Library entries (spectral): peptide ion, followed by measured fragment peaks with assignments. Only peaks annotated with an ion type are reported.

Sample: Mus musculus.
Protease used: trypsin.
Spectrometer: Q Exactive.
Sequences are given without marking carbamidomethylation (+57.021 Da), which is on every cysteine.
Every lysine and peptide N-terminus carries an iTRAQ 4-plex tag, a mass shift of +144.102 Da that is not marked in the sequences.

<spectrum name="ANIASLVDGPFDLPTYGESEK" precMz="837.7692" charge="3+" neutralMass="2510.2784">
<MZ>1054.516 583.332 443.273 291.215 360.155 601.342 514.311 696.417 507.288 693.355 856.418 415.279 714.429 330.190 136.076 813.496 120.081 636.330 183.149 145.109 171.113 417.176 420.258 957.464 1036.511 211.144 199.108 928.524 155.081 402.248 127.087 229.118 102.055</MZ>
<I>1.00 0.97 0.91 0.87 0.84 0.82 0.81 0.77 0.74 0.67 0.53 0.50 0.41 0.41 0.40 0.30 0.29 0.27 0.23 0.22 0.22 0.20 0.20 0.20 0.20 0.19 0.18 0.18 0.17 0.17 0.13 0.11 0.08</I>
<ion>"y8" "b5-H2O" "b3" "y1" "internal-PFD" "b5" "b4" "b6-H2O" "y3" "y5" "y6" "a3" "b6" "b2" "immonium Y" "b7" "immonium F" "y4" "internal-LP-CO" "whole tag" "internal-PT-CO" "internal-DGPF" "y2" "y7" "y8-H2O" "internal-LP" "internal-PT" "b8" "internal-GP" "y2-H2O" "internal-GP-CO" "internal-DL" "immonium E"</ion>
</spectrum>
Assignment confidence: confident, 99%